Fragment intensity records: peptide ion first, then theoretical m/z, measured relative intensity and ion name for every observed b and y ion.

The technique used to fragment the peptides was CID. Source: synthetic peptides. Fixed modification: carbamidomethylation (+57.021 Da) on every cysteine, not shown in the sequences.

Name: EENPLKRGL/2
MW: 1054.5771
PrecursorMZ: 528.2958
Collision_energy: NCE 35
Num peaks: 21
189.123 1 y2
259.092 7 b2
293.705 1 y5 2+
342.232 29 y6 2+
345.224 25 y3
356.187 4 b6 2+
373.135 4 b3
399.253 100 y7 2+
434.238 5 b7 2+
462.749 47 b8 2+
463.775 53 y8 2+
470.188 1 b4
473.319 21 y4
583.272 2 b5
586.404 7 y5
683.456 60 y6
711.367 1 b6
797.499 13 y7
867.468 1 b7
924.490 2 b8
926.542 1 y8

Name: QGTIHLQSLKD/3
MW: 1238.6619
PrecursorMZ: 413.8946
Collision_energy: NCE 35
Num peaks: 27
134.045 12 y1
186.087 2 b2
188.116 1 y3 2+
231.632 2 y4 2+
262.140 11 y2
269.143 4 b5 2+
295.661 13 y5 2+
325.685 12 b6 2+
352.203 69 y6 2+
375.224 15 y3
389.714 3 b7 2+
400.219 5 b4
420.732 86 y7 2+
433.230 2 b8 2+
462.256 100 y4
477.274 30 y8 2+
489.772 6 b9 2+
527.798 34 y9 2+
537.278 6 b5
553.819 18 b10 2+
556.309 29 y10 2+
590.314 22 y5
650.362 16 b6
703.398 12 y6
840.457 1 y7
865.453 1 b8
978.537 2 b9

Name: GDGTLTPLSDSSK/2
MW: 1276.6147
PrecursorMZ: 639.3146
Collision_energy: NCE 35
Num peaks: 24
230.077 1 b3
234.145 1 y2
321.177 2 y3
331.125 5 b4
367.190 1 y7 2+
417.714 1 y8 2+
436.204 3 y4
444.209 14 b5
474.256 1 y9 2+
523.236 5 y5
524.780 2 y10 2+
545.257 22 b6
553.290 6 y11 2+
610.804 1 y12 2+
733.373 100 y7
755.393 2 b8
834.420 76 y8
842.425 1 b9
947.504 25 y9
957.452 2 b10
1044.484 1 b11
1048.552 1 y10
1105.573 1 y11
1131.516 1 b12

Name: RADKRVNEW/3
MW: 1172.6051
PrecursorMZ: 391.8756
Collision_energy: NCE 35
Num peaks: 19
172.090 1 b3 2+
205.097 14 y1
228.146 1 b2
236.137 1 b4 2+
314.188 4 b5 2+
334.140 1 y2
343.172 35 b3
352.180 1 y5 2+
363.722 3 b6 2+
416.227 46 y6 2+
420.744 15 b7 2+
471.267 7 b4
473.741 1 y7 2+
485.265 100 b8 2+
509.259 1 y8 2+
547.251 1 y4
627.369 5 b5
703.352 1 y5
831.447 1 y6

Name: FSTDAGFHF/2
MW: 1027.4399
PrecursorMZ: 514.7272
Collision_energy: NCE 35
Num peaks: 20
166.086 4 y1
235.108 37 b2
254.121 1 y4 2+
303.145 13 y2
336.155 1 b3
347.153 2 y6 2+
397.677 9 y7 2+
432.188 14 b8 2+
441.193 4 y8 2+
450.214 8 y3
451.182 18 b4
507.235 40 y4
522.219 3 b5
578.272 35 y5
579.241 11 b6
693.299 32 y6
726.309 3 b7
794.347 100 y7
863.368 9 b8
881.379 15 y8

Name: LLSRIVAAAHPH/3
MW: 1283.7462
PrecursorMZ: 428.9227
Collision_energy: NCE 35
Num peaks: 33
127.068 1 y2 2+
156.077 1 y1
195.598 1 y3 2+
227.175 6 b2
231.116 1 y4 2+
253.130 5 y2
266.635 3 y5 2+
302.154 6 y6 2+
314.207 1 b3
341.734 3 b6 2+
351.688 1 y7 2+
377.253 2 b7 2+
390.188 2 y3
408.230 1 y8 2+
412.771 1 b8 2+
448.290 1 b9 2+
461.226 7 y4
470.309 1 b4
486.280 1 y9 2+
516.819 4 b10 2+
529.796 100 y10 2+
532.263 9 y5
565.346 1 b11 2+
583.393 3 b5
586.338 15 y11 2+
603.300 17 y6
682.461 4 b6
702.368 1 y7
753.498 2 b7
815.452 1 y8
824.535 1 b8
895.572 1 b9
1032.631 1 b10

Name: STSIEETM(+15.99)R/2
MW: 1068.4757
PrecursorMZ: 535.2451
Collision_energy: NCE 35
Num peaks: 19
175.119 2 y1
189.087 13 b2
276.119 4 b3
322.154 7 y2
341.147 2 y5 2+
389.203 11 b4
397.689 1 y6 2+
423.202 24 y3
441.205 49 y7 2+
491.729 4 y8 2+
518.246 18 b5
552.245 39 y4
647.288 5 b6
681.287 100 y5
748.336 3 b7
794.371 27 y6
881.403 69 y7
895.371 4 b8
982.451 1 y8

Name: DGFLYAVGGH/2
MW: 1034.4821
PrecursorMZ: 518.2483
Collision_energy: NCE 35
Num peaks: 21
156.077 5 y1
173.056 1 b2
213.098 3 y2
270.120 23 y3
302.148 1 y6 2+
320.124 25 b3
358.690 1 y7 2+
369.188 24 y4
432.224 13 y8 2+
433.208 39 b4
440.225 50 y5
460.735 4 y9 2+
596.271 47 b5
603.289 100 y6
667.309 15 b6
716.373 40 y7
766.377 22 b7
823.398 4 b8
863.441 3 y8
880.420 4 b9
920.462 1 y9